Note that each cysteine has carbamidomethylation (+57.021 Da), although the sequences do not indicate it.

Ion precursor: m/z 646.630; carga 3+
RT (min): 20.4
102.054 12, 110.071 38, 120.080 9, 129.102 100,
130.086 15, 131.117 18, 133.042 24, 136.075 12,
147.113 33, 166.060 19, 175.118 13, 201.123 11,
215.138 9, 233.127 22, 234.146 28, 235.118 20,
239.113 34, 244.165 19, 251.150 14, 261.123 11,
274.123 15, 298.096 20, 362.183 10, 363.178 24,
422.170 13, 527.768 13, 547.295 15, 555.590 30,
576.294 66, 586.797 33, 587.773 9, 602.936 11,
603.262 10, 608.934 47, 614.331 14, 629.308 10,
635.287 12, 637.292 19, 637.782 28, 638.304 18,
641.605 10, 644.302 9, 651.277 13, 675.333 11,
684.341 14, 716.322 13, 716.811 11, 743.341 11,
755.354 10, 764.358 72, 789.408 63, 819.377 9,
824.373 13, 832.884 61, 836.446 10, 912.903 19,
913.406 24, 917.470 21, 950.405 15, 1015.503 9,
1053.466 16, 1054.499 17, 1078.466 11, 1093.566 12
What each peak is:
y1 +K: 147.113
y2 +S: 234.146
y5 +CQE: 651.277
y6 +L: 764.358
y11++: 684.341
y13++ +HC: 832.884
y13+++: 555.590
y14++ +C: 912.903
y14+++: 608.934
b2 +IC: 274.123
b9++: 587.773
y1-H2O: 129.102
y1-NH3: 130.086
y11-H2O++: 675.333
y12-H2O++: 755.354
y13-NH3++: 824.373
imm(E): 102.054
imm(H): 110.071
imm(F): 120.080
imm(C(cam)): 133.042
y14++ M+1: 913.406
Interpretation: ICHCSNRVFLCQESK
Confidence: 0.99
Modifications: only the fixed ones
Chemical formula: C79H128N26O25S3
Theoretical neutral mass: 1936.8706 Da
Bonds covered: 7 of 14
Measured neutral mass: 1936.868 Da

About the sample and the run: Experimental condition: run type: standard. The fragments were produced by HCD. Source: synthetic peptides.